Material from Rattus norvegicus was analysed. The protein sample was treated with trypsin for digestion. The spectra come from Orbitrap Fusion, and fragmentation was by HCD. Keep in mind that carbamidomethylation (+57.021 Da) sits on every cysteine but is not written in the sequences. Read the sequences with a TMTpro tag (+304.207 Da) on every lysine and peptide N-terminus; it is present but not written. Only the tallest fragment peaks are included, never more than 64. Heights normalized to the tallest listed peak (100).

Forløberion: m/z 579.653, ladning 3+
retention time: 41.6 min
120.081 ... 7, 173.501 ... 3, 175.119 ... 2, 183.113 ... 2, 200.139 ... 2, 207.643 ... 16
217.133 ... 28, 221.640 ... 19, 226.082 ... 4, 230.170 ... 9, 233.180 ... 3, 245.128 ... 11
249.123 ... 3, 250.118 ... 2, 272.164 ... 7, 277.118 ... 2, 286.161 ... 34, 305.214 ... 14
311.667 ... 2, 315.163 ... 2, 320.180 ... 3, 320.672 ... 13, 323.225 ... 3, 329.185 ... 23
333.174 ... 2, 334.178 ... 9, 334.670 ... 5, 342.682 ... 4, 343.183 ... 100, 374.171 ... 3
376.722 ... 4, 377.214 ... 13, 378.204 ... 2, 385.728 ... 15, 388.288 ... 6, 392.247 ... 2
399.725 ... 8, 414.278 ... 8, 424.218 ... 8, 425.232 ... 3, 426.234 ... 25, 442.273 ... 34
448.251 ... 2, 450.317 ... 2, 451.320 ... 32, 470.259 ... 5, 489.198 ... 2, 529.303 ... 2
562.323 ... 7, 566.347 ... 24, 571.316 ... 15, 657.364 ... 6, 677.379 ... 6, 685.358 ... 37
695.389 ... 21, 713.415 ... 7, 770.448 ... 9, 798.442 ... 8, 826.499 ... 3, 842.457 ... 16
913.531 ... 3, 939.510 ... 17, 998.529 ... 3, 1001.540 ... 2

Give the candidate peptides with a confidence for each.
HENIPFEDK, firm, 99%

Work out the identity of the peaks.
- 451.320: y1
- 566.347: y2
- 695.389: y3
- 842.457: y4
- 939.510: y5
- 470.259: y5++
- 442.273: b1
- 221.640: b1++
- 571.316: b2
- 286.161: b2++
- 685.358: b3
- 343.183: b3++
- 798.442: b4
- 399.725: b4++
- 448.251: b5++
- 677.379: y3-H2O
- 334.178: b3-H2O++
- 334.670: b3-NH3++
- 414.278: a1
- 657.364: a3
- 770.448: a4
- 217.133: internal PF-CO
- 245.128: internal PF
- 249.123: internal FE-CO
- 277.118: internal FE
- 374.171: internal PFE
- 489.198: internal PFED
- 120.081: imm F
- 305.214: intact tag

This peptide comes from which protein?
N-acetylneuraminate (7)9-O-acetyltransferase (Casd1, M0R6Q0), residues 256 to 264.

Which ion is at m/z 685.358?
The signal at m/z 685.358 is annotated b3: the first 3 residues (HEN), charge 1+.